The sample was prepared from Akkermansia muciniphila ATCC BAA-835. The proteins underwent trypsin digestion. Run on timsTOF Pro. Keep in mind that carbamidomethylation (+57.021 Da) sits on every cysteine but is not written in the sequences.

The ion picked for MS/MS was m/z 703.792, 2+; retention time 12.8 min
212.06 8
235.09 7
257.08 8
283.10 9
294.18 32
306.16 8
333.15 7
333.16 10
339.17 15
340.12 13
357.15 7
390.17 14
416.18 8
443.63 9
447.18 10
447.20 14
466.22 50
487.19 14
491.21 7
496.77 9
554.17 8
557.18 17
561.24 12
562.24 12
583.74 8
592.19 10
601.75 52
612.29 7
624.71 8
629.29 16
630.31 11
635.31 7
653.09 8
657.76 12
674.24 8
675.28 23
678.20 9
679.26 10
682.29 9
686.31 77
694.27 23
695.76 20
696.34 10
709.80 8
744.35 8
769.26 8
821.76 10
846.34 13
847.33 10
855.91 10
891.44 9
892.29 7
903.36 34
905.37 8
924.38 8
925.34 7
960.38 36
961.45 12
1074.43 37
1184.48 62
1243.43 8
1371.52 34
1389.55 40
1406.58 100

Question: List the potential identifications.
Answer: GFQNGGCGYGDFK
Chance of being right: 99%
Also possible: none found

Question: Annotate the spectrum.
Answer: 294.18 y2, 466.22 y4, 629.29 y5, 686.31 y6, 846.34 y7, 903.36 y8, 960.38 y9, 1074.43 y10, 601.75 y11^2, 675.28 y12^2, 333.15 b3, 447.20 b4, 561.24 b6, 1184.48 y11-18, 1243.43 b12-17, 1406.58 prec

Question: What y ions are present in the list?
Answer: y2, y4, y5, y6, y7, y8, y9, y10, y11 and y12.